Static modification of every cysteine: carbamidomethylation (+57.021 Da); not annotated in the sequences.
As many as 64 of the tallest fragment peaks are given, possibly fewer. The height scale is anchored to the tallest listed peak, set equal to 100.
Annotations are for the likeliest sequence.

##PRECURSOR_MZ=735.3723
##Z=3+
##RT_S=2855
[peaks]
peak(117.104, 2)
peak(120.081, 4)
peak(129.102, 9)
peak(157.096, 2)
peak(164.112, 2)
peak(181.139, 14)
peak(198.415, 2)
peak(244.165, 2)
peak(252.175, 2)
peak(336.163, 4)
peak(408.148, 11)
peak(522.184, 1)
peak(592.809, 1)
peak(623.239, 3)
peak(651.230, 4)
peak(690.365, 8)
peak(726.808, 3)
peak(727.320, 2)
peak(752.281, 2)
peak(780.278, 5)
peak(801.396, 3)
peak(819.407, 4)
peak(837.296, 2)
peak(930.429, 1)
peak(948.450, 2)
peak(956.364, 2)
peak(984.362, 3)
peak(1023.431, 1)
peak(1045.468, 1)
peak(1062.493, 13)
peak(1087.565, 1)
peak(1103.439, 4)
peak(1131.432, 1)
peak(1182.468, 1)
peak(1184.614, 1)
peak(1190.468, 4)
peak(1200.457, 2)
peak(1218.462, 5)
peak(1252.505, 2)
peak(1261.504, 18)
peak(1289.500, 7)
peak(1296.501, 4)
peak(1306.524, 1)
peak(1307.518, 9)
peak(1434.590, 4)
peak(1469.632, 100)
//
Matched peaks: 129.102 y1-H2O; 592.809 y11 2+; 727.320 b7; 1087.565 y10; 1184.614 y11
Plausible peptides:
1. TPNSTEPPPVPPEDVQITSAK - 60%
Neutral mass: 2203.095 Da

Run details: The material is from Schistosoma mansoni. Reanalysis of shotgun proteomics data from dissected esophageal fragments of adult Schistosoma mansoni worms, aimed at characterising esophageal gland proteins (such as MEG proteins) as potential vaccine antigens. The original design compared esophageal fragments with the posterior male body as a reference proteome. The sample: material: esophageal fragment of adult worm; time: adult, 45 days after mouse infection. The proteins underwent trypsin digestion. Which instrument? Q Exactive HF.